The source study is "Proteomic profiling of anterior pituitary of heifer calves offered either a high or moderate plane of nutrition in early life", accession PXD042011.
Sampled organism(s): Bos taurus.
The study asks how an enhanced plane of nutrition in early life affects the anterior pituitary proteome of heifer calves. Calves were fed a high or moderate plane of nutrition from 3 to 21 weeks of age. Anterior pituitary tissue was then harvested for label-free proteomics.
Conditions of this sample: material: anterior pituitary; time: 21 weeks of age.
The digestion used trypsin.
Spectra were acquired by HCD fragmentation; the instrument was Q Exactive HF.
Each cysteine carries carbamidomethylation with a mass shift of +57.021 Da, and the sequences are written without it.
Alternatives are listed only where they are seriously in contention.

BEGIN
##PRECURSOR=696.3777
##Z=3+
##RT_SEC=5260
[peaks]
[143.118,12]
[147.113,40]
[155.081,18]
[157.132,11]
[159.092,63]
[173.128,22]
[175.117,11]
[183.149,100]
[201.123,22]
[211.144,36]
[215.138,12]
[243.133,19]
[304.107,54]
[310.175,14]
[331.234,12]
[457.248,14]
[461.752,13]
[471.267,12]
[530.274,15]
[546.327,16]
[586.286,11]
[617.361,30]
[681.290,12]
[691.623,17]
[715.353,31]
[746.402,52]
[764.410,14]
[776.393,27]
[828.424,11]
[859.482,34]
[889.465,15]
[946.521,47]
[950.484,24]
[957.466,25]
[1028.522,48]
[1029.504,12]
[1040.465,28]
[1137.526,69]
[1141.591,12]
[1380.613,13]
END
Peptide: MRLEGQLEALSLEASQALK, probability 99%
Chemical formula: C89H155N25O30S
Calculated mass: 2086.1092 Da
Intensity explained: 38%
Bond coverage: 13 of 18
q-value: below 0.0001
Organism: Bos taurus
Observed mass: 2086.111 Da
Residues whose order the peaks leave open: M1-L3, G5-Q6, S15-Q16, A17-L18
Peak assignments: 147.113 y1, 201.123 b3 2+, 331.234 y3, 530.274 b4, 546.327 y5, 617.361 y6, 715.353 b6, 746.402 y7, 828.424 b7, 859.482 y8, 946.521 y9, 957.466 b8, 1028.522 b9, 1141.591 b10